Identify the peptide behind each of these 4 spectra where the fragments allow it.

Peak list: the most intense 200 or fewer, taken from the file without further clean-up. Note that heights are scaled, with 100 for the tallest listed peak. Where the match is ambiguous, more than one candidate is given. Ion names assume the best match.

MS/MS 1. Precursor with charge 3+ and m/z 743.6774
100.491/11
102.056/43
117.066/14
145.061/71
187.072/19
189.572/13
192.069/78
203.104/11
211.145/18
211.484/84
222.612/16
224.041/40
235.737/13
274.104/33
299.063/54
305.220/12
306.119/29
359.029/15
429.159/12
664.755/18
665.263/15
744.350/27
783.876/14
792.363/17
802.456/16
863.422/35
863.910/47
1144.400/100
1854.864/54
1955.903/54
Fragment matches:
802.456 → y8
863.422 → y17++
1854.864 → y18 +E
1955.903 → y19 +T
145.061 → b2 +SG
274.104 → b3 +E
1144.400 → b11
117.066 → a2
187.072 → internal GE
102.056 → E immonium
ID: SGETEDSTIADIAVATNAGQIK with a calcium ion in place of two protons (+37.947 Da) (unlocalised), possible, 40%

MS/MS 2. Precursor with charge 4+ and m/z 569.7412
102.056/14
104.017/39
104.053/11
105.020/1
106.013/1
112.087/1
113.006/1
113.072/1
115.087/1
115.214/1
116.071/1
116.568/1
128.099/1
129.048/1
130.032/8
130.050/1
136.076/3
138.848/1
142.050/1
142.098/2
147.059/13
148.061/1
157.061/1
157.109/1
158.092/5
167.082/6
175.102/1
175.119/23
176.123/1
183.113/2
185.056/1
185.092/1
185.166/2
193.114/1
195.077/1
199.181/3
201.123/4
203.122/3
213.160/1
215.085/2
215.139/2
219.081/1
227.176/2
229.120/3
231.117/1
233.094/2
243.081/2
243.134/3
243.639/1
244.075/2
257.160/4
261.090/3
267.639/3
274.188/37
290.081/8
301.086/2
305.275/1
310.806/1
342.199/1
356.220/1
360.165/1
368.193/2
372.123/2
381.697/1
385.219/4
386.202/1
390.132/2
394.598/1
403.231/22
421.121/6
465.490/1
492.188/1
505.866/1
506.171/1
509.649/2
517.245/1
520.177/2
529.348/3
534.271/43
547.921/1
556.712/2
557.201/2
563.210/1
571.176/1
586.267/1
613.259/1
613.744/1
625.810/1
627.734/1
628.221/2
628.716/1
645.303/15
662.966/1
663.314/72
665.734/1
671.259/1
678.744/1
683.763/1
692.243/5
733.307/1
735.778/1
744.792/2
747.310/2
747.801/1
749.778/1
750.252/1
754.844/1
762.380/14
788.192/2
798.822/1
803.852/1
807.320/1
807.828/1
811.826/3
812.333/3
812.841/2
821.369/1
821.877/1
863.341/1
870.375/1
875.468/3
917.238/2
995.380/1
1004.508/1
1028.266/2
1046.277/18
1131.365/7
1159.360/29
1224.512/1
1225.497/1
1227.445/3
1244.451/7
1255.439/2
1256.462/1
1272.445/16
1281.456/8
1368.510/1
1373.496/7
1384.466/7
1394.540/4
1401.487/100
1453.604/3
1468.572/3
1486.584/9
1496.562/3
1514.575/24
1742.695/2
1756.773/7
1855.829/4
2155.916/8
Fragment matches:
175.119 → y1 +R
274.188 → y2 +V
403.231 → y3 +E
534.271 → y4 +M
267.639 → y4++
663.314 → y5 +E
762.380 → y6 +V
381.697 → y6++
875.468 → y7 +L
1004.508 → y8 +E
821.369 → y13++
1756.773 → y14 +D
1855.829 → y15 +V
290.081 → b2 +C[+71.0371]D
421.121 → b3 +M
788.192 → b6 +VDD[+37.9469]
917.238 → b7 +E
1046.277 → b8 +E
1159.360 → b9 +L
1272.445 → b10 +L
1401.487 → b11 +E
1514.575 → b12 +L
1742.695 → b14 +VE
157.109 → y1-H2O
158.092 → y1-NH3
257.160 → y2-NH3
385.219 → y3-H2O
386.202 → y3-NH3
193.114 → y3-H2O++
517.245 → y4-NH3
645.303 → y5-H2O
870.375 → y14-NH3++
1028.266 → b8-H2O
1496.562 → b12-H2O
147.059 → a1
1131.365 → a9
1244.451 → a10
1373.496 → a11
1486.584 → a12
185.166 → internal LV-CO
199.181 → internal LL-CO
201.123 → internal VE-CO
203.122 → internal MV-CO
213.160 → internal LV
215.139 → internal EL-CO
227.176 → internal LL
229.120 → internal VE
231.117 → internal MV
233.094 → internal EM-CO
243.081 → internal EM-H2O
243.134 → internal EL
261.090 → internal EM
356.220 → internal ELL
372.123 → internal EME-H2O
390.132 → internal EME
102.056 → E immonium
104.053 → M immonium
112.087 → R-NH3 immonium
148.061 → a1 13C
176.123 → y1 13C
821.877 → y13++ 13C
ID: C[Propionamide]DMVDDEELLELVEMEVR plus a calcium ion in place of two protons (+37.947 Da), site not determined, possible, 40%

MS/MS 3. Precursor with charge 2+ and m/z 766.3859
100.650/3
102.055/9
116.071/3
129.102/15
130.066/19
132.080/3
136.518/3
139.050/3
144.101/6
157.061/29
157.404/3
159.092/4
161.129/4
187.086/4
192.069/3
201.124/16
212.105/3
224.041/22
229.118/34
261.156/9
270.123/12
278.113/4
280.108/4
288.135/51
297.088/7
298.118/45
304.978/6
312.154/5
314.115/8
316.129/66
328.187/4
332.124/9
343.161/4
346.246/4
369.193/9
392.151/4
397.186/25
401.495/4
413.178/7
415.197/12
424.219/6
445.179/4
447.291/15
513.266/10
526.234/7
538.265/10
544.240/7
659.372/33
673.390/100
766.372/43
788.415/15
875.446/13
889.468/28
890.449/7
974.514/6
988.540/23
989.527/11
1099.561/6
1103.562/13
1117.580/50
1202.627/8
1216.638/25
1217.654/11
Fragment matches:
346.246 → y3 +GK[Methyl]K
447.291 → y4 +T
673.390 → y6 +PE
788.415 → y7 +D
889.468 → y8 +T
988.540 → y9 +V
1117.580 → y10 +E
1216.638 → y11 +V
316.129 → b2 +EW
415.197 → b3 +V
544.240 → b4 +E
129.102 → y1-H2O
328.187 → y6-H2O++
1099.561 → y10-H2O
298.118 → b2-H2O
397.186 → b3-H2O
526.234 → b4-H2O
102.055 → a1
288.135 → a2
201.124 → internal VT
229.118 → internal VE
159.092 → W immonium
ID: EWVEVTDPETGK[Methyl]K, likely, 70% / EWVEVTDPETGKK[Methyl], unlikely, 15%

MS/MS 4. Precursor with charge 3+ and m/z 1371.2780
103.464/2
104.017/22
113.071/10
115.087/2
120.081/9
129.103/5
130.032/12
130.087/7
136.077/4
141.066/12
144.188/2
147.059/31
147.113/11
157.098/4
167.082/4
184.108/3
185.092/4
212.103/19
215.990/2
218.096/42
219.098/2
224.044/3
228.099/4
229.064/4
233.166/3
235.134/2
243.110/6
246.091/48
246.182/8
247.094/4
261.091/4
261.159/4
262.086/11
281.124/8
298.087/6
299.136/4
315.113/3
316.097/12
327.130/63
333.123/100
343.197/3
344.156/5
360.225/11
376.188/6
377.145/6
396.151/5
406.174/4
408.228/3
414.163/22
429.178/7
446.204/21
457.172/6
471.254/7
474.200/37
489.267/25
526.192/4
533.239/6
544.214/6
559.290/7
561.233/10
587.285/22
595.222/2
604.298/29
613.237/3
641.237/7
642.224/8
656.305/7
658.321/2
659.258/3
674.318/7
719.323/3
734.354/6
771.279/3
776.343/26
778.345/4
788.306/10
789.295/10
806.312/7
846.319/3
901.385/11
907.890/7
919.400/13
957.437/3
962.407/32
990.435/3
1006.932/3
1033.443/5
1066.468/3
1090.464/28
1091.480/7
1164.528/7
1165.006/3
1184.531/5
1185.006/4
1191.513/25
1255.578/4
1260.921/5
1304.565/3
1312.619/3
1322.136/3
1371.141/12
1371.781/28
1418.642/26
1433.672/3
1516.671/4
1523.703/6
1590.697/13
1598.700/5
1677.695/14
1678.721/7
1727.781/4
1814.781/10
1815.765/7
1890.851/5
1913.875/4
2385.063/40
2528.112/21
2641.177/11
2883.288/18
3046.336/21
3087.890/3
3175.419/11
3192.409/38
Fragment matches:
147.113 → y1 +K
246.182 → y2 +V
360.225 → y3 +N
489.267 → y4 +E
604.298 → y5 +D
719.323 → y6 +D
776.343 → y7 +G
962.407 → y9 +GE
1033.443 → y10 +A
1090.464 → y11 +G
1191.513 → y12 +T
1418.642 → y14 +NL
1590.697 → y16 +GD
1814.781 → y18 +HS
907.890 → y18++
957.437 → y19++ +V
1164.528 → y24++
2385.063 → y25 +G
2528.112 → y26 +E[+14.0157]
2641.177 → y27 +L
2883.288 → y29 +NQ
3046.336 → y30 +Y
1523.703 → y30++
246.091 → b2 +C[+71.0371]A
333.123 → b3 +S
544.214 → b5 +PN
806.312 → b7 +DF
919.400 → b8 +I
1066.468 → b9 +F
1727.781 → b14
129.103 → y1-H2O
130.087 → y1-NH3
343.197 → y3-NH3
471.254 → y4-H2O
1184.531 → y25-NH3++
3175.419 → y31-H2O
315.113 → b3-H2O
641.237 → b6-H2O
642.224 → b6-NH3
788.306 → b7-H2O
789.295 → b7-NH3
901.385 → b8-H2O
147.059 → a1
218.096 → a2
157.098 → internal SP-CO
167.082 → internal SP-H2O
184.108 → internal PN-CO
185.092 → internal SP
212.103 → internal PN
233.166 → internal FI-CO
243.110 → internal NQ
261.159 → internal FI
281.124 → internal SPN-H2O
299.136 → internal SPN
327.130 → internal PND
376.188 → internal DFI
377.145 → internal NDF
406.174 → internal YNQ
408.228 → internal FIF
414.163 → internal SPND
474.200 → internal PNDF
587.285 → internal PNDFI
734.354 → internal PNDFIF
120.081 → F immonium
136.077 → Y immonium
219.098 → a2 13C
247.094 → b2 13C
ID: C[+71.0371]ASPNDFIFYNQLE[+14.0157]GGNGSVVHSGDNLTGAGEGDDENVK, possible, 40%

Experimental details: Species sampled: Bacillus subtilis subsp. subtilis str. 168. Digestion of the proteins employed trypsin. Instrument | Q Exactive.